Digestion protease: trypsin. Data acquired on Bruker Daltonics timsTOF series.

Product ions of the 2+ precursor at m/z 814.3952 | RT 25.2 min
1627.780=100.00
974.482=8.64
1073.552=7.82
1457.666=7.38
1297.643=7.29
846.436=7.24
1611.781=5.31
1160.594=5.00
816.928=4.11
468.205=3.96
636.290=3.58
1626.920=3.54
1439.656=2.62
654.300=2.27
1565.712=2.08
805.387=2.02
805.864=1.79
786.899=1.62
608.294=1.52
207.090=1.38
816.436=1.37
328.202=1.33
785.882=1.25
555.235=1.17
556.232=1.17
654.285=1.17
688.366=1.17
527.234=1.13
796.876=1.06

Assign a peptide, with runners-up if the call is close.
{"GLC[+57.0215]HSVQGTAEELAR": "high, 99%"}

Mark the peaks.
468.205 -> b4; 527.234 -> a5; 555.235 -> b5; 636.290 -> b6-H2O; 654.300 -> b6; 688.366 -> y6; 785.882 -> y14 2+; 805.387 -> precursor-H2O 2+; 846.436 -> y8; 974.482 -> y9; 1073.552 -> y10; 1160.594 -> y11; 1297.643 -> y12; 1439.656 -> y13-H2O; 1457.666 -> y13; 1627.780 -> precursor

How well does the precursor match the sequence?
The error is -1.6 ppm, given a calculated m/z of 814.3965.

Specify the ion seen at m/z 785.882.
m/z 785.882 is assigned as y14 2+, that is, the last 14 residues (LCHSVQGTAEELAR), charge 2+.

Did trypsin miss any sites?
No, none.

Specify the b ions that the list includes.
b4, b5 and b6.